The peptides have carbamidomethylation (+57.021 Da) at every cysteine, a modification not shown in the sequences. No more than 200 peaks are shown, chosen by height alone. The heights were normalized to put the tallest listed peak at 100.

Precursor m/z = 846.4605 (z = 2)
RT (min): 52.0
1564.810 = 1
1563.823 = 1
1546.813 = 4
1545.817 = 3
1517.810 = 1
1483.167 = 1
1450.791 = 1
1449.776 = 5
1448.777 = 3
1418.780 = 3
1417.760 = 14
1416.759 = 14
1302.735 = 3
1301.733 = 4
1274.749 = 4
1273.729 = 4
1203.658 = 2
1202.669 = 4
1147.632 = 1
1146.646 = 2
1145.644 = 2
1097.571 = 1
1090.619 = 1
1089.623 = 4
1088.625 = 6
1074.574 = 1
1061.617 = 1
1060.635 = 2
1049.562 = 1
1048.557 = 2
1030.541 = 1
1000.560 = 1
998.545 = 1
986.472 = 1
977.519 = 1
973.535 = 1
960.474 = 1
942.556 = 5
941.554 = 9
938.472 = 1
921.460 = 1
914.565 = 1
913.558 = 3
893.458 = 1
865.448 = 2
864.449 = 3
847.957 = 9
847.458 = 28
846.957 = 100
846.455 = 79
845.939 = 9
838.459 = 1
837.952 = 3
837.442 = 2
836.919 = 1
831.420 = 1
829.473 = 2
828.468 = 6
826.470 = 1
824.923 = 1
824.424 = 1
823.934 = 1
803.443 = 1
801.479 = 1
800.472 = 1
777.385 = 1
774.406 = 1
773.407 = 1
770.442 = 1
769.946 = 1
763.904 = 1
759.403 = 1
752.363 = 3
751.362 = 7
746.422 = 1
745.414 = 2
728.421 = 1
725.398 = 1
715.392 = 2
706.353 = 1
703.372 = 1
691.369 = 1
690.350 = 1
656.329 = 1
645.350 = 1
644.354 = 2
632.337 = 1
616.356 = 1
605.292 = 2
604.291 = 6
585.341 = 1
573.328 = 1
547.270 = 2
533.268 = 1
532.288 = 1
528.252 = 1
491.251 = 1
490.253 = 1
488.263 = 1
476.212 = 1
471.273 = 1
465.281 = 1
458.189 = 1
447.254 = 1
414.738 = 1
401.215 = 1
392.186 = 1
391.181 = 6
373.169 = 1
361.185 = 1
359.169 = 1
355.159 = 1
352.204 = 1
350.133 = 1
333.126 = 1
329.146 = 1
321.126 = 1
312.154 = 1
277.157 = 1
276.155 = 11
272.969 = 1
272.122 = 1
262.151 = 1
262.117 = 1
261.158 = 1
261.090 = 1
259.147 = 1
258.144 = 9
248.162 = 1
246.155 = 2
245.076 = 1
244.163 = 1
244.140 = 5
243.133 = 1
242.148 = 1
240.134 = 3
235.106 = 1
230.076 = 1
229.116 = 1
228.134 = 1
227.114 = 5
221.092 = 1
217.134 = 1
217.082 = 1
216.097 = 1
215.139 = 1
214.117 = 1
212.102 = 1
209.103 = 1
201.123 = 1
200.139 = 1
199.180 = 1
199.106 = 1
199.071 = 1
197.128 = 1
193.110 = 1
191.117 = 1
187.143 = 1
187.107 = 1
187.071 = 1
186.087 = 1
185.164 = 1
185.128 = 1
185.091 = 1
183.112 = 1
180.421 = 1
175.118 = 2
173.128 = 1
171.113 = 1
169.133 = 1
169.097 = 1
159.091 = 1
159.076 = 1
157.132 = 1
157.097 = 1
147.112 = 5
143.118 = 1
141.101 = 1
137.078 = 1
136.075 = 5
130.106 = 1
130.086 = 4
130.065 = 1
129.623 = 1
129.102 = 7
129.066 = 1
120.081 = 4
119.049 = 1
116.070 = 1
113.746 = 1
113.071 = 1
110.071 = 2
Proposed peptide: SRPFGVALLFGGVDEK (prob. 99%)
Modified residues: none; Calculated mass: 1690.9043 Da; Precursor mass error: +1.3 ppm; Matched intensity: 84%; Cleavages seen: 13 of 15; Source protein: Proteasome subunit alpha type-5 (PSMA5, P28066); Taxon: Homo sapiens
Marked peaks:
120.081  imm(F)
129.102  y1-18
130.086  y1-17
143.118  internal-VA-28
147.112  y1
157.097  internal-GV
157.132  internal-AL-28
171.113  internal-VA
185.128  internal-AL
214.117  internal-GGV
217.082  internal-DE-28
227.114  b2-17
228.134  internal-GVA
244.140  b2
245.076  internal-DE
258.144  y2-18
259.147  y2-18 isotope
261.158  internal-LF
262.117  internal-FGG
272.122  internal-GVD
276.155  y2
277.157  y2 isotope
329.146  internal-GGVD
361.185  internal-FGGV
373.169  y3-18
391.181  y3
392.186  y3 isotope
401.215  internal-PFGV
414.738  b8^2+
488.263  b4
490.253  y4
528.252  b5-17
547.270  y5
573.328  b11^2+
585.341  internal-PFGVAL
604.291  y6
605.292  y6 isotope
616.356  a6
644.354  b6
715.392  b7
751.362  y7
752.363  y7 isotope
773.407  b15^2+
800.472  a8
801.479  a8 isotope
828.468  b8
829.473  b8 isotope
837.442  prec-18^2+
837.952  prec-17^2+
838.459  prec-17^2+ isotope
846.455  prec^2+
846.957  prec^2+ isotope
847.458  prec^2+ 2nd isotope
847.957  prec^2+ 3rd isotope
864.449  y8
865.448  y8 isotope
913.558  a9
914.565  a9 isotope
941.554  b9
942.556  b9 isotope
977.519  y9
1048.557  y10
1049.562  y10 isotope
1060.635  a10
1088.625  b10
1089.623  b10 isotope
1090.619  b10 2nd isotope
1145.644  b11
1146.646  b11 isotope
1147.632  y11
1202.669  b12
1301.733  b13
1302.735  b13 isotope
1416.759  b14
1417.760  b14 isotope
1448.777  y14
1449.776  y14 isotope
1450.791  y14 2nd isotope
1517.810  a15
1545.817  b15
1546.813  b15 isotope

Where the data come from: Sample source (organism): Homo sapiens. The spectra were recorded with HCD fragmentation.